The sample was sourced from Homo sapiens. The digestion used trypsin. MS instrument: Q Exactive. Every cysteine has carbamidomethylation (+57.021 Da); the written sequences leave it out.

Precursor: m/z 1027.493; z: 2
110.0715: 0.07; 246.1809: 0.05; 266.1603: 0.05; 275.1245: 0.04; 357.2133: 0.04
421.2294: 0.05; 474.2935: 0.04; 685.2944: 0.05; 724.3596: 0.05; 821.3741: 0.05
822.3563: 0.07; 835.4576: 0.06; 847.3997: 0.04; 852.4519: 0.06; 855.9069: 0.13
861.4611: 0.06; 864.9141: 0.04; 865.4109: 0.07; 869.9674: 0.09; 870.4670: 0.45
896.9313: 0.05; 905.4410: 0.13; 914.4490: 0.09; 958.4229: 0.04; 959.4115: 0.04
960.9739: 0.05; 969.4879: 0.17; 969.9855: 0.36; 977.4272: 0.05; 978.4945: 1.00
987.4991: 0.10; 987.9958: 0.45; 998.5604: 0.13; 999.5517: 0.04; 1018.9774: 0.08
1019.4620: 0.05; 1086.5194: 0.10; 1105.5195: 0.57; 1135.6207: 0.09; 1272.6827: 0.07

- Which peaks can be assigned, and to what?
  y2 246.1809
y4 474.2935
y9 870.4670
y10 998.5604
y11 1135.6207
y12 1272.6827
y16^2 835.4576
y3-H2O 357.2133
y9-H2O 852.4519
y17-H3PO4^2 869.9674
b8-H3PO4 821.3741
b9-H3PO4 958.4229
b10-H3PO4 1086.5194
b17-H3PO4^2 855.9069
b18-H3PO4^2 905.4410
prec-H3PO4^2 978.4945
prec-NH3^2 1018.9774
internal HK 266.1603
internal HH 275.1245
H immonium 110.0715

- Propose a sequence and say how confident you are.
  CGS(ph)LGNIHHKPGGGQVEVK [90%]